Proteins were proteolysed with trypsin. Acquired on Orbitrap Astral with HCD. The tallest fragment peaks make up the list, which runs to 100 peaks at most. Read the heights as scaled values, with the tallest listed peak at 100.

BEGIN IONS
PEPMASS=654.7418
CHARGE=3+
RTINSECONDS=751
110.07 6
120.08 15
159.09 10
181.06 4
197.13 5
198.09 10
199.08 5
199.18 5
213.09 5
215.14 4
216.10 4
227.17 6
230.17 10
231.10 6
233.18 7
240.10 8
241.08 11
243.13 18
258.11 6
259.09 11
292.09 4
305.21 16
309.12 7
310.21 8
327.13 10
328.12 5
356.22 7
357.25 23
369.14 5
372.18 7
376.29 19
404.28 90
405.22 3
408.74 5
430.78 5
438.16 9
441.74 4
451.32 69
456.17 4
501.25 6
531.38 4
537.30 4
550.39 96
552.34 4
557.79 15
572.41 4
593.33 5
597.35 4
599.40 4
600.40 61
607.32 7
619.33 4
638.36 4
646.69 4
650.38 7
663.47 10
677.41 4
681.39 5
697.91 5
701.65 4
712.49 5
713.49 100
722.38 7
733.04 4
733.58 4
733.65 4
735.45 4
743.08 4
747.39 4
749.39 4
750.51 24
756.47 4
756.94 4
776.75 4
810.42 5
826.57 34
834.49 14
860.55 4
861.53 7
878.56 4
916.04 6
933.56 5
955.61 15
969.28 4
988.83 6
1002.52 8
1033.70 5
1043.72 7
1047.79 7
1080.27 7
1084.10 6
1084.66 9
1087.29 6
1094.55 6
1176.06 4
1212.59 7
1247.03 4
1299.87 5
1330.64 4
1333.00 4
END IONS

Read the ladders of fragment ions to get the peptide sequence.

A neutral mass of 1961.204 Da follows from the precursor at m/z 654.7418 with charge 3+.

y series, read from the C-terminus, beginning at water plus a proton (19.018):
y1 451.32: +432.30 = K(+304.21)
y2 550.39: +99.07 = V
y3 663.47: +113.08 = L/I
y4 750.51: +87.04 = S
y5 878.56: +128.05 = Q
Last y -> MH+ (whole peptide): 1083.65 = a gap of unknown composition

b ladder from the N-terminus, baseline proton = 1.007:
b1 404.28: +403.27 = V with the terminal +304.21
b3 600.40: +196.12 = a gap that could be P + V
b4 713.49: +113.09 = L/I
b5 826.57: +113.08 = L/I
b6 955.61: +129.04 = E
b7 1084.66: +129.05 = E

That gives [TMTpro]-V(196.12 Da)LLEEQSLVK[TMTpro]; these steps do not settle the rest. Leu and Ile weigh the same, so both are written L.

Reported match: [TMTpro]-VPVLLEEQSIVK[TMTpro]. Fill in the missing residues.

PV accounts for the 196.12 gap (calc. 196.121).
Calculated mass 1961.206 Da; observed 1961.204 Da.

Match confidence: very high
Annotated peaks:
| m/z | ion |
|---|---|
| 713.49 | b4 |
| 550.39 | y2 |
| 404.28 | b1 |
| 451.32 | y1 |
| 600.40 | b3 |
| 826.57 | b5 |
| 750.51 | y4 |
| 376.29 | a1 |
| 243.13 | internal LE |
| 305.21 | whole tag |
| 955.61 | b6 |
| 241.08 | internal EE-H2O |
| 259.09 | internal EE |
| 663.47 | y3 |
| 198.09 | internal QS-H2O |
| 1084.66 | b7 |
| 310.21 | internal PVL |
| 240.10 | internal EQ-H2O |
| 356.22 | internal LLE |
| 372.18 | internal LEE |
| 861.53 | y5-NH3 |
| 258.11 | internal EQ |
| 227.17 | internal LL |
| 231.10 | internal EE-CO |
| 197.13 | internal PV |
| 199.18 | internal LL-CO |
| 430.78 | y5-H2O++ |
| 681.39 | internal PVLLEE |
| 552.34 | internal PVLLE |
| 215.14 | internal LE-CO |
| 860.55 | y5-H2O |
| 572.41 | a3 |
| 878.56 | y5 |
| 216.10 | internal QS |